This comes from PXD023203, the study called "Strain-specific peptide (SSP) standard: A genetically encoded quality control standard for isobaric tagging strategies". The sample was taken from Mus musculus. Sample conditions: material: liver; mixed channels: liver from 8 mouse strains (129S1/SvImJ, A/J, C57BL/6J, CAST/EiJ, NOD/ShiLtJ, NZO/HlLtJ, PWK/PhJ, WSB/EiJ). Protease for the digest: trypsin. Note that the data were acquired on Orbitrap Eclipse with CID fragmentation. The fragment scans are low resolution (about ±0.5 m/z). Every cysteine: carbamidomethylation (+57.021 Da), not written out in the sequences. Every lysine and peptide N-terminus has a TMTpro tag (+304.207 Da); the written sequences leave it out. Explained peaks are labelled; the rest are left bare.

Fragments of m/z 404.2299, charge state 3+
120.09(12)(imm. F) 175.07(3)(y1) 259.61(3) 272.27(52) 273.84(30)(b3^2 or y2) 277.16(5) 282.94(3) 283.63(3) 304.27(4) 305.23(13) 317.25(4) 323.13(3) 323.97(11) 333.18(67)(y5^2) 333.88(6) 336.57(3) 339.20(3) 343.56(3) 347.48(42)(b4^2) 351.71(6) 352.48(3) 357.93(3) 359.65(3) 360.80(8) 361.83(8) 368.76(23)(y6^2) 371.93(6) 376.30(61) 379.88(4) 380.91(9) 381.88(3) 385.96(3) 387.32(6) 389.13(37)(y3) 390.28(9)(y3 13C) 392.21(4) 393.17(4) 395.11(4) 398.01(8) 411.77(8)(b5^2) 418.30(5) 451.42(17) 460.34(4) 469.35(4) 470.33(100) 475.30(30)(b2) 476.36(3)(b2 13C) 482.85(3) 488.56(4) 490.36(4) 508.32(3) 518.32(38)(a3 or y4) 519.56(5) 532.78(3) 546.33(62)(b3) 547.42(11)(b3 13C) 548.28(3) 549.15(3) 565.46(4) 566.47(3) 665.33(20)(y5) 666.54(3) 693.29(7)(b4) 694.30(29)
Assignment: GIAFEDVR
Conf.: 0.99
PTMs: only the fixed ones; Molecular formula: C48[13C]7H88N12[15N]2O16; Calculated monoisotopic mass: 1209.6678 Da; Error: +0.0 ppm; Intensity explained: 47%; Cleavages seen: 5 of 7; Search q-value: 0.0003; From protein: Medium-chain specific acyl-CoA dehydrogenase, mitochondrial (Acadm, P45952); Position in protein: 249-256; Observed mass: 1209.668 Da